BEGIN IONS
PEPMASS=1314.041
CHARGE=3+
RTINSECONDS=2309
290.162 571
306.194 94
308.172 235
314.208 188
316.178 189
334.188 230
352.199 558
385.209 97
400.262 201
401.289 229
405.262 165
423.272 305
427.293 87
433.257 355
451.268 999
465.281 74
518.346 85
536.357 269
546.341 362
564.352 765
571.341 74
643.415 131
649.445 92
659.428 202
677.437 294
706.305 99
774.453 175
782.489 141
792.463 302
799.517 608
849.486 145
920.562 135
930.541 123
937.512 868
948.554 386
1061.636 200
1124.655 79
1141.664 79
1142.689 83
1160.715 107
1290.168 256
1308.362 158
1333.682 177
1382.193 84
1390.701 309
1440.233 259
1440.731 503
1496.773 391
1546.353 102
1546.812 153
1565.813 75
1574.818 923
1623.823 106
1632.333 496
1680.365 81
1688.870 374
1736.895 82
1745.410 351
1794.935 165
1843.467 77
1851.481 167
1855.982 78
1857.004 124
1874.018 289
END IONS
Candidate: HTLVLIDGVIVNSPTTGAYDFGNLTAENIDRIEILR - 90%
Chemical formula: C175H283N47O56
Matched intensity: 87%
Cleavages seen: 17 of 35
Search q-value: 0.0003
Species: Nitrospira moscoviensis
Marked peaks: y3+ at 401.289, y5+ at 643.415, y6+ at 799.517, y6++ at 400.262, y9+ at 1141.664, y9++ at 571.341, y16+ at 1874.018, y16++ at 937.512, y23++ at 1290.168, y24++ at 1333.682, y25++ at 1390.701, y26++ at 1440.233, y27++ at 1496.773, y29++ at 1574.818, y30++ at 1632.333, y31++ at 1688.870, y32++ at 1745.410, y34++ at 1851.481, b3+ at 352.199, b4+ at 451.268, b5+ at 564.352, b6+ at 677.437, b7+ at 792.463, b8+ at 849.486, b9+ at 948.554, b10+ at 1061.636, b11+ at 1160.715, y6-NH3+ at 782.489, y9-NH3+ at 1124.655, y16-NH3+ at 1857.004, y25-NH3++ at 1382.193, y29-H2O++ at 1565.813, y30-NH3++ at 1623.823, y31-NH3++ at 1680.365, y32-NH3++ at 1736.895, b3-H2O+ at 334.188, b4-H2O+ at 433.257, b5-H2O+ at 546.341, b6-H2O+ at 659.428, b7-H2O+ at 774.453, b9-H2O+ at 930.541, b11-H2O+ at 1142.689, a4+ at 423.272, a5+ at 536.357, a6+ at 649.445, a9+ at 920.562, precursor-NH3+++ at 1308.362, internal TLV at 314.208, internal IDGV at 385.209, internal TLVL at 427.293, y26++ 13C at 1440.731

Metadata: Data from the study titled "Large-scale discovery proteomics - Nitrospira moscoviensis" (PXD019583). Species of origin: Nitrospira moscoviensis. Conditions of this sample: strain: M-1; genome: NZ_CP011801.1; material: cells; medium: NOB mineral salts medium with nitrite; setting: membrane bioreactor, steady state; extract: membrane protein fraction (DDM solubilised). Protease for the digest: trypsin. Instrument: Q Exactive.